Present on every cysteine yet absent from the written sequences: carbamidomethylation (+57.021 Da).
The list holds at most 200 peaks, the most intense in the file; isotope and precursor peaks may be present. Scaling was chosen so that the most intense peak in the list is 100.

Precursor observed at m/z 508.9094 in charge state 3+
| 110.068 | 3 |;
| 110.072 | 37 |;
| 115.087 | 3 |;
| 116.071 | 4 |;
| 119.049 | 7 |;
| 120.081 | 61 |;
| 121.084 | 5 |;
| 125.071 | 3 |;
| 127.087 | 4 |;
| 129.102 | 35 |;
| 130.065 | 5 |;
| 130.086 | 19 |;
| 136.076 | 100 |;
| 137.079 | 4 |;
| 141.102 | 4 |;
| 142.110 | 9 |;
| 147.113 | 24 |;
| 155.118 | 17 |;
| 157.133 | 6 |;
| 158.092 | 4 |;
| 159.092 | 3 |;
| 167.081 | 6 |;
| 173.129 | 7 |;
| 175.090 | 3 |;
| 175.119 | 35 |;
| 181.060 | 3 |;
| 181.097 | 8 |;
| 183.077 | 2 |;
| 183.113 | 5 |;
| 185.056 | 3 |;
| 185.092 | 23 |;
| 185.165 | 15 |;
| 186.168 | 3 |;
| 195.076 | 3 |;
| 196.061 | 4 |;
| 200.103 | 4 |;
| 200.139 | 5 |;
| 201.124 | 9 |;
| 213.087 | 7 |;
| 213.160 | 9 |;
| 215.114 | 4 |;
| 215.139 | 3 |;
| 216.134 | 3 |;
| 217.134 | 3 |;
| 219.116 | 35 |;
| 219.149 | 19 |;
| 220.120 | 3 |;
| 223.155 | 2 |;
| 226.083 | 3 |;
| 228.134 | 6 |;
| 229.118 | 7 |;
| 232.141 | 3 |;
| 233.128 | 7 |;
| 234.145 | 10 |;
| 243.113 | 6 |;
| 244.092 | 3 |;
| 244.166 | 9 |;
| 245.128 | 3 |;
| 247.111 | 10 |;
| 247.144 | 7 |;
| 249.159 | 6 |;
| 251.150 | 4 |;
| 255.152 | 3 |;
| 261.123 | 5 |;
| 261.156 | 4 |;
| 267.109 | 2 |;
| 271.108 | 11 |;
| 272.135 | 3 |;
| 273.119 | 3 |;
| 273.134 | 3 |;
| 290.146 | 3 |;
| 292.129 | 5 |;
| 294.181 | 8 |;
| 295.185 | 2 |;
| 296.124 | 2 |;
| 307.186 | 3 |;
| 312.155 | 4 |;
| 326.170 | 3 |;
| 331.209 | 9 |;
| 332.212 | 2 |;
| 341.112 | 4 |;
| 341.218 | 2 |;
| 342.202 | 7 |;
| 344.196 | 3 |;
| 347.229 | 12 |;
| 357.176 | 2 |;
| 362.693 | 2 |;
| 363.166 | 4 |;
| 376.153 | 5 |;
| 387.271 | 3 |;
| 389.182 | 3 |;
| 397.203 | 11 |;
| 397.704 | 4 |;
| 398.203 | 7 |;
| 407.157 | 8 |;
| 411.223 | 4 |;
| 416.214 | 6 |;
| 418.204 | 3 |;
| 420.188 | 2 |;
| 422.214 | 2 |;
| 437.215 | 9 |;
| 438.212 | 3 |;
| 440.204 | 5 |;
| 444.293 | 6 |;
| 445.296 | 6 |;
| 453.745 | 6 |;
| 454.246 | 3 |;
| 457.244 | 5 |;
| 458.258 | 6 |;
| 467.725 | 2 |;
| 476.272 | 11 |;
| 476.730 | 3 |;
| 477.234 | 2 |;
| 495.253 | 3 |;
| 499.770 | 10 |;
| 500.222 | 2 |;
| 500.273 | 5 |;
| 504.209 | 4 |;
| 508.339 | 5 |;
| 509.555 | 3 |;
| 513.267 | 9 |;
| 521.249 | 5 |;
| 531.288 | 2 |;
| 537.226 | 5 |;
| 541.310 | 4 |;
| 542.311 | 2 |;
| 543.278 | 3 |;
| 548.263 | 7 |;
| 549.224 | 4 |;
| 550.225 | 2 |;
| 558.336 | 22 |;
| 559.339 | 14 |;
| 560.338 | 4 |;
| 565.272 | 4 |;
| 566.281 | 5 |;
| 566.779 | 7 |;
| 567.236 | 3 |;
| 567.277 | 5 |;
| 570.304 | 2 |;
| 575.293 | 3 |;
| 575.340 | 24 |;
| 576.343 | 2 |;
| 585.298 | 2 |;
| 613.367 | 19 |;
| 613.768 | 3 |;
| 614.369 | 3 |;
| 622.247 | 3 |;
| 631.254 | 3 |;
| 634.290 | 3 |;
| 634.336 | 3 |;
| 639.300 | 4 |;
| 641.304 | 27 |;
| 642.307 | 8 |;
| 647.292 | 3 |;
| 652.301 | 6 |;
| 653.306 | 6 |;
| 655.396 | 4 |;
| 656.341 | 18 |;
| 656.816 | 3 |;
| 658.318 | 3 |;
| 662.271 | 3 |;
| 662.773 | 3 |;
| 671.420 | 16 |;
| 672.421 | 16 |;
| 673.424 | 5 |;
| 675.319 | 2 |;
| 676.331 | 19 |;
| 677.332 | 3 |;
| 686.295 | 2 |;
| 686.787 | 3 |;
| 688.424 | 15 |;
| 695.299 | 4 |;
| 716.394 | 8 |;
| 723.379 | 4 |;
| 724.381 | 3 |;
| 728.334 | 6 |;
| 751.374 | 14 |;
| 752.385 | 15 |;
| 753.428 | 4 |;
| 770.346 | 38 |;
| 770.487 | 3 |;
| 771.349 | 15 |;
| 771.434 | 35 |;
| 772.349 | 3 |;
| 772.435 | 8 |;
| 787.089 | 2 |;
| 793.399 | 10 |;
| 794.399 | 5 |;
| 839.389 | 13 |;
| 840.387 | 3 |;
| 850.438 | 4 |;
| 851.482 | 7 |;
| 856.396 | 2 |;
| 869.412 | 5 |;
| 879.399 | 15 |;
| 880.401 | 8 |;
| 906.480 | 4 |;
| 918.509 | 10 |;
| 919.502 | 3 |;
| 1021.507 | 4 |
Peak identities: imm(H) 110.072, imm(F) 120.081, imm(F) isotope 121.084, y1-H2O 129.102, y1-NH3 130.086, imm(Y) 136.076, imm(Y) isotope 137.079, y1 147.113, a2 185.092, b2-H2O 195.076, b2 213.087, y2 294.181, y2 isotope 295.185, QDI internal 357.176, AQY internal 363.166, b3 376.153, PYQ internal 389.182, y6^2 397.203, y6^2 isotope 397.704, YQD internal 407.157, y10^3 438.212, y7^2 453.745, y7^2 isotope 454.246, y3 457.244, HAQY internal 500.222, b4 504.209, y9-H2O^2 566.281, y9-NH3^2 566.779, y9-NH3^2 isotope 567.277, y9^2 575.293, y4 585.298, y5 656.341, y10^2 656.816, y6 793.399, y6 isotope 794.399, y7 906.480, y8 1021.507
Peptide matches:
1) DPYQDIHAQYFK - very high
PTMs: none | Elemental formula: C71H97N17O21 | Monoisotopic mass: 1523.7045 Da | Intensity explained: 29% | Bonds covered: 10 of 11 | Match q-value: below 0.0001 | Species: Dicentrarchus labrax | Precursor neutral mass: 1523.706 Da
Probable second peptide in the scan: M[Oxidation]VEGFFDR, 2+, precursor 508.73. Ions: y1 175.119, b2 247.111, y2 290.146, y3 437.215, y5 641.304, y6 770.346, y7 869.412

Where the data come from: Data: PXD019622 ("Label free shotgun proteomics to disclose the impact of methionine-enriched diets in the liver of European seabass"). This one is from Dicentrarchus labrax. European seabass juveniles were fed plant-based diets with four dietary methionine levels (0.77%, 1%, 1.36% and 1.66% w/w; 1% is the reference diet) for 85 days in triplicate tanks. Liver proteomes of three fish per tank (nine per diet) were compared by label-free shotgun proteomics to assess the hepatic response to methionine supplementation. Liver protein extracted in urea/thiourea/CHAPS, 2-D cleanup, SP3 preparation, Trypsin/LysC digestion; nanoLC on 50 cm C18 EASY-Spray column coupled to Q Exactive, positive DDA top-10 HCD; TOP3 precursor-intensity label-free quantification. Sample conditions: material: liver; time: 85 days of feeding. Digestion was done with trypsin. Run on Q Exactive.